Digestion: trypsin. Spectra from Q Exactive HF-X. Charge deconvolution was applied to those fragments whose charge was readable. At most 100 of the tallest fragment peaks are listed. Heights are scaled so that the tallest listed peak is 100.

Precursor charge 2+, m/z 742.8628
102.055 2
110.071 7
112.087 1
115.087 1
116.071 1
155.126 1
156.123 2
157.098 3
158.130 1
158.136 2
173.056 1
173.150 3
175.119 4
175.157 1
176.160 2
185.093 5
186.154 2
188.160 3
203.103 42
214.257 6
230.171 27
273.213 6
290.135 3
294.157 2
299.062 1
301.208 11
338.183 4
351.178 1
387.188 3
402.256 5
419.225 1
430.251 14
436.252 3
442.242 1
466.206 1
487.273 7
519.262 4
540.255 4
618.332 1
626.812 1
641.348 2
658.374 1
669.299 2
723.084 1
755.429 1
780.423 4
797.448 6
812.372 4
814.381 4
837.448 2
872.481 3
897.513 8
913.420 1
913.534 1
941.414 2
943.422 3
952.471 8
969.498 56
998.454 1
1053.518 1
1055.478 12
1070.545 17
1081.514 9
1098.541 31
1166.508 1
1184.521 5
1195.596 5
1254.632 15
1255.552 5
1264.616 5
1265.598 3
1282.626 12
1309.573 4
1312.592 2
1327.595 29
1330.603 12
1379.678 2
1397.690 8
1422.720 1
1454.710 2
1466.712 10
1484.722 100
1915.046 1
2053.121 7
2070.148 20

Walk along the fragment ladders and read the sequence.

The precursor, m/z 742.8628 with charge state 2+, has neutral mass 1483.711 Da.

y ladder, read from the C-terminal end, beginning with water plus a proton (19.018):
y2 203.103: +184.085 = a gap, perhaps P + S
y3 290.135: +87.032 = S
y4 387.188: +97.053 = P
y ion 998.454: +611.266 = a stretch that the mass alone does not identify
y ion 1055.478: +57.024 = G
y ion 1184.521: +129.043 = E
Final y -> MH+: 300.20 = A with the terminal +229.16

Beginning at a proton (1.007), read the b ions from the N-terminus:
b1 301.208: +300.201 = A with the terminal +229.16
b2 430.251: +129.043 = E
b3 487.273: +57.022 = G
b5 641.348: +154.075 = a gap, perhaps G + P
b6 797.448: +156.100 = R
b8 969.498: +172.050 = a gap, perhaps D + G
b9 1098.541: +129.043 = E
b10 1195.596: +97.055 = P
b11 1282.626: +87.030 = S
b12 1379.678: +97.052 = P
From the final b ion to the full peptide (MH+, water subtracted): 87.03 = S

What the steps support is (+229.16)-AEG(154.075 Da)R(172.050 Da)EPSPS; they leave the rest open.

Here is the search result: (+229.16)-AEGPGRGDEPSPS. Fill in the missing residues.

154.075: PG, 154.074 by calculation
172.050: GD, 172.048 by calculation
Its calculated mass is 1483.711 Da, and the precursor gives 1483.711.

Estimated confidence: 0.99
Ions assigned: 102.06 = E immonium, 112.09 = R-NH3 immonium, 173.06 = int. GD, 185.09 = y_2-H2O, 203.10 = y_2, 230.17 = intact tag, 273.21 = a_1, 290.14 = y_3, 301.21 = b_1, 387.19 = y_4, 402.26 = a_2, 419.23 = b_7-NH3 2+, 430.25 = b_2, 487.27 = b_3, 641.35 = b_5, 780.42 = b_6-NH3, 797.45 = b_6, 837.45 = b_7-NH3, 952.47 = b_8-NH3, 969.50 = b_8, 998.45 = y_10, 1055.48 = y_11, 1070.55 = a_9, 1081.51 = b_9-NH3, 1098.54 = b_9, 1166.51 = y_12-H2O, 1184.52 = y_12, 1195.60 = b_10, 1254.63 = a_11, 1264.62 = b_11-H2O, 1265.60 = b_11-NH3, 1282.63 = b_11, 1379.68 = b_12, 1484.72 = prec